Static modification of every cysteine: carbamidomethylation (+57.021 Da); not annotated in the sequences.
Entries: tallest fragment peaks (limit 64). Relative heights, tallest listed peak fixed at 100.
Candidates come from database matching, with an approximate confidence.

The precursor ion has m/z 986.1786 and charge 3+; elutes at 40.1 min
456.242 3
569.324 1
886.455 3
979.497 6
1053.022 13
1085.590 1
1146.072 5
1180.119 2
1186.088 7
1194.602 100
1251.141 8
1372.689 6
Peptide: LVDQLPSVFGEVGQGVSEFRPSPLENR (strong, 90%)
Mods: none
Intensity explained: 98%
Annotated peaks: 456.242 (b4), 569.324 (b5), 886.455 (y16^2), 979.497 (y18^2), 1053.022 (y19^2), 1146.072 (y21^2), 1186.088 (y22-17^2), 1194.602 (y22^2), 1251.141 (y23^2), 1372.689 (y25^2)

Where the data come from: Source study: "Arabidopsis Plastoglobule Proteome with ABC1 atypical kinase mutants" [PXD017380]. Species: Arabidopsis thaliana. The sample: strain: Col-0; time: 2.5 weeks growth; medium: soil, 16 hour photoperiod. Digestion of the proteins employed trypsin. Measurements were performed with Q Exactive as the instrument.